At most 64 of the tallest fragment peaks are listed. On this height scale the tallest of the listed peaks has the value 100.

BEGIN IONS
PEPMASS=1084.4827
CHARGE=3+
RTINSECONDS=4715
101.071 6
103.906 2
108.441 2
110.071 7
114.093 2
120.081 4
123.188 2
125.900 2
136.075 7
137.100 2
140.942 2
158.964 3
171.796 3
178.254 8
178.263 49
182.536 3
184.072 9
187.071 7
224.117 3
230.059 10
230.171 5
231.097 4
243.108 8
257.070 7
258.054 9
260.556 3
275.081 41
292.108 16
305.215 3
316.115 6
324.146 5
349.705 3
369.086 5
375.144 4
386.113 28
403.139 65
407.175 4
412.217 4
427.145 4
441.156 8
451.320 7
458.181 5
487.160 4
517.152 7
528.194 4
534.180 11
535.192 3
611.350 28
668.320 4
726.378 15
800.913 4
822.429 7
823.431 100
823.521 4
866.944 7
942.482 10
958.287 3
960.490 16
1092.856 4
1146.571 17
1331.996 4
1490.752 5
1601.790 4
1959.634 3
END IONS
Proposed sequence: C(+57.02)NQMFTEGEEMYLQGSTVWHPDC(+57.02)K(+304.21)
Confidence: 0.90
Elemental formula: C133[13C]7H208N34[15N]2O45S4
Mass error: +3.4 ppm
Matched intensity: 68%
Bond coverage: 10 of 23
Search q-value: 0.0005
Species: Mus musculus
Precursor neutral mass: 3250.426 Da
Marked peaks: 451.320 (y1), 611.350 (y2), 726.378 (y3), 823.431 (y4), 412.217 (y4²⁺), 960.490 (y5), 1146.571 (y6), 1490.752 (y10), 275.081 (b2), 403.139 (b3), 534.180 (b4), 942.482 (y5-H2O), 257.070 (b2-H2O), 258.054 (b2-NH3), 386.113 (b3-NH3), 517.152 (b4-NH3), 375.144 (a3), 187.071 (int. EG), 231.097 (int. TE), 243.108 (int. NQ), 316.115 (int. EGE), 324.146 (int. WH), 407.175 (int. QMF), 101.071 (immonium Q), 110.071 (immonium H), 120.081 (immonium F), 136.075 (immonium Y), 305.215 (tag ion)

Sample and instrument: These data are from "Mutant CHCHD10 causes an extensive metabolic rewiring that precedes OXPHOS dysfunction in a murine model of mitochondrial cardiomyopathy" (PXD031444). The sample comes from Mus musculus. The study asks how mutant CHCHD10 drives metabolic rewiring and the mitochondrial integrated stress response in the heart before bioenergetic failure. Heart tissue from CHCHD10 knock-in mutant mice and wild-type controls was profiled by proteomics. Digestion of the proteins employed trypsin. Instrument and fragmentation method: Orbitrap Fusion Lumos, HCD.